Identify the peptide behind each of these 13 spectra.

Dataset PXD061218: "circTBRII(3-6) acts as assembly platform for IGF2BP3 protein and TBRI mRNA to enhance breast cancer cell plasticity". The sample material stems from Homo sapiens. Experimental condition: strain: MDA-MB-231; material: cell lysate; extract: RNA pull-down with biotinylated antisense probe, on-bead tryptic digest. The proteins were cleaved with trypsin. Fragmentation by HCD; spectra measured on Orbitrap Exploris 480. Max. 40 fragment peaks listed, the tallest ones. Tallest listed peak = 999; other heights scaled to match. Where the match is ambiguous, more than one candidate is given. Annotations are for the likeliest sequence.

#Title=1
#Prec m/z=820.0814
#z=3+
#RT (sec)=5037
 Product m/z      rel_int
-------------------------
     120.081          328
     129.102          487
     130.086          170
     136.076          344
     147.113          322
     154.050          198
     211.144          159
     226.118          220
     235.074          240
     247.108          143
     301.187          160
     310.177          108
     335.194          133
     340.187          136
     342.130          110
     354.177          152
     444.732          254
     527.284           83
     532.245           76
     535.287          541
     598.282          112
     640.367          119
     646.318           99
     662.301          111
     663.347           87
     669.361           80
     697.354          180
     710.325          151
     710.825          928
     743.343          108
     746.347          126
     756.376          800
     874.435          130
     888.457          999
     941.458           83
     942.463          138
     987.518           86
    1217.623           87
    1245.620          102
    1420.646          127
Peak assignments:
129.102	y1-H2O
130.086	y1-NH3
136.076	imm(Y)
147.113	y1
211.144	int(IP)
226.118	int(PQ)
235.074	b2
310.177	y2
340.187	int(PLE)
354.177	int(PQQ)
444.732	y7++
527.284	int(PTVTQ)
532.245	b5
535.287	y4
598.282	int(PLEGSN)
640.367	int(PTVTQI)
646.318	y5-NH3
663.347	y5
697.354	b7-CH4SO
743.343	b7-H2O
874.435	b8
888.457	y7
987.518	y8
1245.620	y11
Match: SM(+15.99)PTVTQIPLEGSNVPQQPQYK (0.90)
Modifications: oxidation on M2
Calculated mass: 2457.2210 Da

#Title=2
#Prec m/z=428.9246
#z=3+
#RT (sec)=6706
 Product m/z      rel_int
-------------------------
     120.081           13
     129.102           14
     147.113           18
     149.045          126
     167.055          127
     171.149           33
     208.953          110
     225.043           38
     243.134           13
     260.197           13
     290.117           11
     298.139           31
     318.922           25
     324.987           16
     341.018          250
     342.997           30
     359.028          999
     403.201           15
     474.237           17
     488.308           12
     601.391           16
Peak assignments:
129.102	y1-H2O
147.113	y1
260.197	y2
290.117	b3
403.201	b4
474.237	b5
488.308	y4
601.391	y5
Match: AAM(+15.99)LAPLLEVIK (0.90)
Modifications: oxidation on M3
Calculated mass: 1283.7523 Da

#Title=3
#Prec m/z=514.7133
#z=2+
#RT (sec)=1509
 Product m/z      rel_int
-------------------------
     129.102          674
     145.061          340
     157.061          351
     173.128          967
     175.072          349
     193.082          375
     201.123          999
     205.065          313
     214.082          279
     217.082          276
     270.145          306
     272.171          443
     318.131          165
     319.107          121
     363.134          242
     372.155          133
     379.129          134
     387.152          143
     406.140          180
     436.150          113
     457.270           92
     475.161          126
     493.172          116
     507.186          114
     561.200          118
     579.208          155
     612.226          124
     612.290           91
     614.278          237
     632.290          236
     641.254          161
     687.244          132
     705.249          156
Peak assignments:
145.061	int(GS)
173.128	a2
175.072	y2-H2O
193.082	y2
201.123	b2
205.065	int(GM(+15.99))
217.082	int(SE)
270.145	b3-H2O
318.131	int(SET)
319.107	int(GGM(+15.99)G)
363.134	int(TGGM(+15.99))
379.129	y4-H2O
436.150	y5-H2O
493.172	y6-H2O
612.226	y7
614.278	b7-H2O
632.290	b7
Match: LSSETGGM(+15.99)GSS (0.90)
Modifications: oxidation on M8
Calculated mass: 1027.4128 Da

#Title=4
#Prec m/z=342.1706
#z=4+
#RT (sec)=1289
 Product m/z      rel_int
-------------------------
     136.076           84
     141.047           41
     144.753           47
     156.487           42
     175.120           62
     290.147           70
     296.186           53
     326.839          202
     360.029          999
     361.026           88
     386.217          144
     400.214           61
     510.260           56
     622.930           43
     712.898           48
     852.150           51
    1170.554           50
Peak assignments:
175.120	y1
290.147	y2
386.217	b4
Match: ATRGHVQDPNDR (0.90)
Modifications: none
Calculated mass: 1364.6545 Da

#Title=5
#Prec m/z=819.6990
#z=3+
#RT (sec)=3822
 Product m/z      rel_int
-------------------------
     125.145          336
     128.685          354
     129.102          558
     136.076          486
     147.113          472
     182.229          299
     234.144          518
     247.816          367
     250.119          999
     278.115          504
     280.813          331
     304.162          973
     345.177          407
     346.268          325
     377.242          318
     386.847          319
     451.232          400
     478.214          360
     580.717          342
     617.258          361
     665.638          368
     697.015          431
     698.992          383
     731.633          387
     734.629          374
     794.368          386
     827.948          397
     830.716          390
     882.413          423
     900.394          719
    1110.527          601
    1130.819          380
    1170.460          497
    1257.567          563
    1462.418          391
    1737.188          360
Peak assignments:
129.102	y1-H2O
136.076	imm(Y)
147.113	y1
234.144	y2
250.119	a2
278.115	b2
345.177	y3-H2O
478.214	y4
900.394	b8
1110.527	y10
1257.567	y11
Match: NYSHQVGNYHM(+15.99)GFLVSEDESK (0.90)
Modifications: oxidation on M11
Calculated mass: 2456.0703 Da

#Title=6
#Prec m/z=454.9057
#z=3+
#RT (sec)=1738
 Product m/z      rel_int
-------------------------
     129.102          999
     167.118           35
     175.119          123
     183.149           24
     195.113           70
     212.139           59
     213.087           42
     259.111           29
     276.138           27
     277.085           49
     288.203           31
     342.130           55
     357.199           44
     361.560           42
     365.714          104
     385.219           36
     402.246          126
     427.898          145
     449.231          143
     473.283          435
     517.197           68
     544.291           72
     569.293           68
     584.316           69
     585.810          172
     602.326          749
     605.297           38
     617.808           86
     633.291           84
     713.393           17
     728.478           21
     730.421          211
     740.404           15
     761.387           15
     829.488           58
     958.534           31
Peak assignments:
175.119	y1
212.139	b2-CH4SO
259.111	b2-NH3
276.138	b2
277.085	int(M(+15.99)E)
288.203	y2
357.199	y6-NH3++
365.714	y6++
385.219	y3-NH3
402.246	y3
449.231	precursor-NH3+++
473.283	y4
517.197	b4-NH3
544.291	y9++
569.293	b5-CH4SO
584.316	y5-H2O
585.810	y10-CH4SO++
602.326	y5
605.297	a5
617.808	y10++
633.291	b5
713.393	y6-NH3
730.421	y6
761.387	b6
829.488	y7
958.534	y8
Match: KM(+15.99)EEVKEANIR (0.99)
Modifications: oxidation on M2
Calculated mass: 1361.6973 Da

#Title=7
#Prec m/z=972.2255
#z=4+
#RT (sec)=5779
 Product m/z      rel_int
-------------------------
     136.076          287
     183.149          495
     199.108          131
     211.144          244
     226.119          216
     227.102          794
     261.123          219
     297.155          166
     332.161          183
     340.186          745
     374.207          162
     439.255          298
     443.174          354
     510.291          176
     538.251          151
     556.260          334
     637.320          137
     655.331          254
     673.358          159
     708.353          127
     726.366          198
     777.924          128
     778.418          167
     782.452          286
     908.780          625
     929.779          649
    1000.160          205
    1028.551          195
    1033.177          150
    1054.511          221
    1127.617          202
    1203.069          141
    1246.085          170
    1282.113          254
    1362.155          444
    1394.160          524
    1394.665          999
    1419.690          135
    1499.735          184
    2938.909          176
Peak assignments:
136.076	imm(Y)
297.155	int(PQA)
332.161	int(AYP)
340.186	int(PEL)
374.207	int(YPL)
439.255	int(PELV)
443.174	b4
510.291	int(PELVA)
538.251	b5-H2O
556.260	b5
637.320	b6-H2O
655.331	b6
673.358	int(PELVAY)
708.353	b7-H2O
726.366	b7
777.924	y15++
782.452	y7
929.779	y27+++
1028.551	y9
1127.617	y10
1246.085	y24++
1362.155	y27-CH4SO++
1394.160	y27++
1394.665	y27++ iso1
Match: DTPELVAYPLPQASSSYM(+15.99)HGGNPSGSVVM(+15.99)VSGLHQLK (0.90)
Modifications: oxidation on M18 and oxidation on M29
Calculated mass: 3884.8713 Da

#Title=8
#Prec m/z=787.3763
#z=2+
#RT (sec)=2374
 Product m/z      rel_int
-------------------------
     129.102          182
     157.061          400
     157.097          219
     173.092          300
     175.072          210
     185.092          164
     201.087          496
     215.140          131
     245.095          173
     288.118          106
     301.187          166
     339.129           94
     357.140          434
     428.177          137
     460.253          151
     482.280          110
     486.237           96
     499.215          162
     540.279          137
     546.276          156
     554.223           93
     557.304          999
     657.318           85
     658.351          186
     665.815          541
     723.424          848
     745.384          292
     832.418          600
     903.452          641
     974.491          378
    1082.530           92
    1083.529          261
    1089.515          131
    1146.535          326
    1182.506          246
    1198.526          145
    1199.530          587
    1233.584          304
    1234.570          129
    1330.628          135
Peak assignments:
129.102	a2
157.061	int(SS-H2O)
157.097	b2
175.072	int(SS)
185.092	int(SP)
357.140	int(PSGD)
428.177	int(PSGDA)
460.253	y4
499.215	int(PSGDAA)
540.279	y5-NH3
557.304	y5
658.351	y6
665.815	y14++
745.384	y7
832.418	y8
903.452	y9
974.491	y10
1089.515	y11
1146.535	y12
1330.628	y14
Match: VGSPSGDAASSTPPSTR (0.99)
Modifications: none
Calculated mass: 1572.7380 Da

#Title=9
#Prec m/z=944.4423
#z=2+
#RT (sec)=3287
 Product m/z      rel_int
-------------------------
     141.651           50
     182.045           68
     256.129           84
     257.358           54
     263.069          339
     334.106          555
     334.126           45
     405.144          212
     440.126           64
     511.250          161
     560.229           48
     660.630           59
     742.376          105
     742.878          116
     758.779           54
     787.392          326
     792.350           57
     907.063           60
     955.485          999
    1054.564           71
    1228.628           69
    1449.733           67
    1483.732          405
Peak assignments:
256.129	int(PGT)
263.069	b2
334.106	b3
405.144	b4
742.376	y16++
742.878	y16++ iso1
787.392	y8
955.485	y10
1054.564	y11
1228.628	y13
1483.732	y16
Match: DM(+15.99)AAPGTSSVPAPTAGNAEK (0.90)
Modifications: oxidation on M2
Calculated mass: 1886.8680 Da

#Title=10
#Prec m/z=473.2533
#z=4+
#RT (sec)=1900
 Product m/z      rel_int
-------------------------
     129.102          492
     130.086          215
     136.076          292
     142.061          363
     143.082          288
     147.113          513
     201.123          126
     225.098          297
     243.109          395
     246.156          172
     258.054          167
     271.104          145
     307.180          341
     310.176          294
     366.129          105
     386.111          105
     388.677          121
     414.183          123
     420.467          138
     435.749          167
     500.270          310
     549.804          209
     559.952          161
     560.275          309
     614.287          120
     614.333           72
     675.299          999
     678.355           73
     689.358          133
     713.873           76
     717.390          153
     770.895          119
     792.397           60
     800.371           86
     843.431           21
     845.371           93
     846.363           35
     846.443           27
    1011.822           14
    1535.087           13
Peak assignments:
307.180	y5++
435.749	y7++
500.270	y8++
549.804	y9++
559.952	y14+++
678.355	y11++
713.873	y12++
770.895	y13++
792.397	b7
Match: VLHNAQEVEKEPGQRR (0.99)
Modifications: none
Calculated mass: 1888.9868 Da

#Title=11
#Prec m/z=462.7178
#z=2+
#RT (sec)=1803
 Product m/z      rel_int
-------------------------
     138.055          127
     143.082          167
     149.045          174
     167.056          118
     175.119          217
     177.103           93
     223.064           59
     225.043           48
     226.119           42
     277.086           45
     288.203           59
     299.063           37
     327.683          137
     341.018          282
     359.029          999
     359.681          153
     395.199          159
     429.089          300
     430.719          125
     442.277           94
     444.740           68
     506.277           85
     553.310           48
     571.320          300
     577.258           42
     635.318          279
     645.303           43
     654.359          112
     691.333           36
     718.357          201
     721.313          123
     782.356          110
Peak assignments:
143.082	b2
175.119	y1
226.119	b3-CH4SO
288.203	y2
430.719	precursor-CH4SO++
442.277	y4-CH4SO
506.277	y4
571.320	y5-CH4SO
635.318	y5
718.357	y6-CH4SO
782.356	y6
Match: AAM(+15.99)EM(+15.99)ALR (0.99)
Modifications: oxidation on M3 and oxidation on M5
Calculated mass: 923.4205 Da

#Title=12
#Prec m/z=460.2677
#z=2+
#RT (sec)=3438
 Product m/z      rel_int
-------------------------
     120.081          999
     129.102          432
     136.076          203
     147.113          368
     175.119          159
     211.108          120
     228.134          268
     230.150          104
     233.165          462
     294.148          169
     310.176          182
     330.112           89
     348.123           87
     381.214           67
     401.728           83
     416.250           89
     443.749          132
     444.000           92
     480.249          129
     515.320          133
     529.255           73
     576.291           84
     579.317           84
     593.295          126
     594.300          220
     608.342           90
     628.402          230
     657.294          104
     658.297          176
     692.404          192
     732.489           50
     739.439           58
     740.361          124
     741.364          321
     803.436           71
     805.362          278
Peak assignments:
129.102	y1-H2O
147.113	y1
211.108	b2-NH3
228.134	b2
230.150	y2-CH4SO
294.148	y2
401.728	y7-H2O++
416.250	y4-CH4SO
480.249	y4
515.320	y5-CH4SO
579.317	y5
628.402	y6-CH4SO
692.404	y6
803.436	y7-NH3
Match: VQLVSVM(+15.99)K (0.99)
Modifications: oxidation on M7
Calculated mass: 918.5208 Da

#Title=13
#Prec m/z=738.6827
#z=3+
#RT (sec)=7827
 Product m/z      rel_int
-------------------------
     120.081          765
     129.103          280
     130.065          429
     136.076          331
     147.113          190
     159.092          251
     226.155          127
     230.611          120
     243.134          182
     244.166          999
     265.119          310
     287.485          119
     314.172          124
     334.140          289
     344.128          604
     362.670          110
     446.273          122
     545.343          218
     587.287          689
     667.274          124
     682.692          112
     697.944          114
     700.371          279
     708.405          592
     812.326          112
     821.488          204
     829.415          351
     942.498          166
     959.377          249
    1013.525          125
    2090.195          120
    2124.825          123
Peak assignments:
120.081	imm(F)
129.103	y1-H2O
136.076	imm(Y)
147.113	y1
226.155	y2-H2O
243.134	int(EI)
244.166	y2
265.119	a2
314.172	int(IEA)
334.140	int(FGE)
344.128	int(PMD)
587.287	y5
700.371	y6
812.326	b7-H2O
829.415	y7
942.498	y8
959.377	b8
Match: EYFGEFGEIEAIELPMDPK (0.90)
Modifications: none
Calculated mass: 2213.0238 Da